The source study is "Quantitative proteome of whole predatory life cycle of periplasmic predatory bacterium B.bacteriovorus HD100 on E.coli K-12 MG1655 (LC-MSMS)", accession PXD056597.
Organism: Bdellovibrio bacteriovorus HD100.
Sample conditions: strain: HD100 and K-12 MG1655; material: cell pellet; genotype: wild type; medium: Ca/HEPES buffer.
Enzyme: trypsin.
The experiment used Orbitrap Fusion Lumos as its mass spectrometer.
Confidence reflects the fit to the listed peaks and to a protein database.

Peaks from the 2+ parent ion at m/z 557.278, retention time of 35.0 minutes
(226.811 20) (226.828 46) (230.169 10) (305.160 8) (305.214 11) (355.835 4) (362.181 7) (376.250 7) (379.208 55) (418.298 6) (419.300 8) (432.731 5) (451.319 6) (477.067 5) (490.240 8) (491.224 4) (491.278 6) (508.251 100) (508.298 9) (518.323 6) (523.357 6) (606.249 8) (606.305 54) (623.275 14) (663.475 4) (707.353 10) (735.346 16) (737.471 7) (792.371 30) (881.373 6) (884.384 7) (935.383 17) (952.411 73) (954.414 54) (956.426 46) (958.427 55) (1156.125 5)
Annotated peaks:
| m/z | ion |
|---|---|
| 305.160 | y2-NH3 |
| 305.214 | intact tag |
| 362.181 | y3-NH3 |
| 379.208 | y3 |
| 490.240 | y4-H2O |
| 491.224 | y4-NH3 |
| 491.278 | b2 |
| 508.251 | y4 |
| 606.249 | y5-NH3 |
| 606.305 | b3 |
| 623.275 | y5 |
| 707.353 | a4 |
| 735.346 | b4 |
| 792.371 | b5 |
Peptide: [TMTpro]-GEDEGFR - confident, 98%
Modified residues: a TMTpro tag on the N-terminus
Monoisotopic mass: 1112.5423 Da
Explained intensity: 45%
Cleavages seen: 4 of 6
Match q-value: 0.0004
Organism: Bdellovibrio bacteriovorus
Measured neutral mass: 1112.541 Da
Order taken from the database: G1-E2, F6-R7